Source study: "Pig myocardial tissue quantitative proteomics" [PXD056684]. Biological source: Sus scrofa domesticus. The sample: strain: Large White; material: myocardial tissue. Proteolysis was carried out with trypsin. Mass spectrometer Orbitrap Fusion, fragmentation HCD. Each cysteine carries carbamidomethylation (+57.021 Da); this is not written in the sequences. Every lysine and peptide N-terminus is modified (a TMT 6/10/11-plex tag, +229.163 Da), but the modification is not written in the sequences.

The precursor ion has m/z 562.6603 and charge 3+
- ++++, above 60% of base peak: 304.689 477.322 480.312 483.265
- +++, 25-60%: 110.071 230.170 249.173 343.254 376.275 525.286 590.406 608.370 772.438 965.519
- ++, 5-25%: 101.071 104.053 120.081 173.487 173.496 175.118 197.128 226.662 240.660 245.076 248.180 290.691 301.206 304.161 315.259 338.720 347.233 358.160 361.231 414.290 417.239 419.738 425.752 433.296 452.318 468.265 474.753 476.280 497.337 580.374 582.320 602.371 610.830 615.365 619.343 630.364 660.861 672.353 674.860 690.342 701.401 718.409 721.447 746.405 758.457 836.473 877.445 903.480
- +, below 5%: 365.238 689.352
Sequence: LHQLEDMLTK 99%
Formula: C69[13C]8H130N16[15N]2O21S
Theoretical neutral mass: 1684.9588 Da
Error: +0.2 ppm
Bond coverage: 9 of 9
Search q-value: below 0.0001
Order not shown by the fragments: none
Annotation:
- b3^2, 304.689
- y2, 477.322
- b2, 480.312
- b6^2, 483.265
- y1, 376.275
- cleaved tag, 230.170
- imm(H), 110.071
- y3, 590.406
- b1, 343.254
- b3, 608.370
- b6, 965.519
- b4, 721.447
- b4^2, 361.231
- b6-17^2, 474.753
- y5, 836.473
- imm(Q), 101.071
- imm(M), 104.053
- b5^2, 425.752
- b2^2, 240.660
- a2, 452.318
- a1, 315.259
- b5-17^2, 417.239
- a3, 580.374
- ED internal, 245.076
- LED internal, 358.160